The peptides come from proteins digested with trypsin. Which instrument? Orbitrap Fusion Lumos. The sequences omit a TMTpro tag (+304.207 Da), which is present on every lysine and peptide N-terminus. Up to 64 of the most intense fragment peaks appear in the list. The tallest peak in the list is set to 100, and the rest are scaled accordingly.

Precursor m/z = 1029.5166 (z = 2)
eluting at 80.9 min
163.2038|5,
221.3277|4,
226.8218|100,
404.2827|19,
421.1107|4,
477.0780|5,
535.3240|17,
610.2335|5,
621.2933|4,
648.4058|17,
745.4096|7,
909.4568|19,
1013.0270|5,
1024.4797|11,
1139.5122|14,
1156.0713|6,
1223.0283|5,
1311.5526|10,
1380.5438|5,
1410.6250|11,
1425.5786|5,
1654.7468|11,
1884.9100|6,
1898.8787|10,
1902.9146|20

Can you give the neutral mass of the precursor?
Multiplying (m/z − 1.00728) by 2 gives a neutral mass of 2057.019 Da.

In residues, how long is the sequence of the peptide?
A total of 15 residues.

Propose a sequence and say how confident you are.
VMIVGDDDQSIYGWR [99%]

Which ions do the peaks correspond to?
909.4568 y7; 1024.4797 y8 +D; 1139.5122 y9 +D; 1311.5526 y11 +GD; 1410.6250 y12 +V; 1654.7468 y14 +MI; 404.2827 b1 +V; 535.3240 b2 +M; 648.4058 b3 +I

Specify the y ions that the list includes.
y7, y8, y9, y11, y12 and y14.

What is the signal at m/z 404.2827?
At m/z 404.2827: b1, corresponding to the first residue (V), charge 1+.